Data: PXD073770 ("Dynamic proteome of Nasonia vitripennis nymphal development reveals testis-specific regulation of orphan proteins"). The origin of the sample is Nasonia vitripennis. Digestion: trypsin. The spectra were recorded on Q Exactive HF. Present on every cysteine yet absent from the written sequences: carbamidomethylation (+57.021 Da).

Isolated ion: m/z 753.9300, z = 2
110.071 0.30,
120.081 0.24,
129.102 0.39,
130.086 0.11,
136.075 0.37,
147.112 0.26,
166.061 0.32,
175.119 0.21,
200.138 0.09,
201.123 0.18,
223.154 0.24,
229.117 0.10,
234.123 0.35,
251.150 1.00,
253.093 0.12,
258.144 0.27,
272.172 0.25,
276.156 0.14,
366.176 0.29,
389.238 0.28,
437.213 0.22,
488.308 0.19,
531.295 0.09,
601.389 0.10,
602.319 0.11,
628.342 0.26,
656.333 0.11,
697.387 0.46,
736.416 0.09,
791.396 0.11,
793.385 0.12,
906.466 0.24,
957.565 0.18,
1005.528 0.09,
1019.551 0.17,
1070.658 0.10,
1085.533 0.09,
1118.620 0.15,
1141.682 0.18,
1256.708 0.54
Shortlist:
* LHDALDQLLVLEK - 99%
Molecular formula: C68H115N17O21
Mass error: +0.1 ppm
Bond coverage: 11 of 12
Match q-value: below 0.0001
Protein: PCI domain-containing protein (100115111, A0A7M7G9N7)
Location: 39-51
Residues the ladder does not order: D6-Q7
Ion assignments: 110.071 is immonium H, 129.102 is y1-H2O, 130.086 is y1-NH3, 147.112 is y1, 201.123 is int LD-CO, 223.154 is a2, 229.117 is int LD, 251.150 is b2, 253.093 is int HD, 258.144 is y2-H2O, 276.156 is y2, 366.176 is b3, 389.238 is y3, 437.213 is b4, 488.308 is y4, 601.389 is y5, 697.387 is y12^2, 793.385 is b7, 906.466 is b8, 957.565 is y8, 1019.551 is b9, 1118.620 is b10, 1141.682 is y10, 1256.708 is y11